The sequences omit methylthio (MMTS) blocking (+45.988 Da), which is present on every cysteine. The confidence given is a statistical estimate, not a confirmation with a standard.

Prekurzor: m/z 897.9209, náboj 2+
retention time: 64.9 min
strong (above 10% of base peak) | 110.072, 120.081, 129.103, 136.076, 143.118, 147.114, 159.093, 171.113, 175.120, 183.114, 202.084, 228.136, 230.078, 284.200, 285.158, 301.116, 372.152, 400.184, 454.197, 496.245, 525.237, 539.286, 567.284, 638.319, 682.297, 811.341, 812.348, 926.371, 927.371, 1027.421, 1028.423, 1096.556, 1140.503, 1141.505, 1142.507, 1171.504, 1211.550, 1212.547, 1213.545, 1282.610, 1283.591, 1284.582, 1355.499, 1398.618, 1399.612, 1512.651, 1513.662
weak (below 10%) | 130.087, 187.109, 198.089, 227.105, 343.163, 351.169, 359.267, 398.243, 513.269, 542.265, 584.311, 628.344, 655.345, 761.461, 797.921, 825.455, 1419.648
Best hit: LGLNDAAITDEFNMDR
Estimated confidence: 99%
Also possible: none in contention
Modified residues: none; Formula: C75H119N21O28S; Calculated mass: 1793.8254 Da; Precursor mass error: +1.0 ppm; Intensity explained: 28%; Bonds covered: 11 of 15; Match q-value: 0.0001; Protein match: Small ribosomal subunit protein uS15m (MRPS28, P21771); Protein positions: 234-249; Neutral mass: 1793.827 Da
Peak assignments:
120.081  immonium F
143.118  a2
171.113  b2
175.120  y1
284.200  b3
285.158  internal GLN
301.116  internal NDA
343.163  internal LND
372.152  internal NDAA
398.243  b4
400.184  internal GLND
496.245  b5-NH3
513.269  b5
567.284  b6-NH3
584.311  b6
638.319  b7-NH3
655.345  b7
682.297  y5
811.341  y6
926.371  y7
1027.421  y8
1140.503  y9
1211.550  y10

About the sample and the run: Derived from Saccharomyces cerevisiae. The sample: material: mitochondria; method: Orbitrap Exploris 480, DDA positive mode. Proteins were proteolysed with trypsin.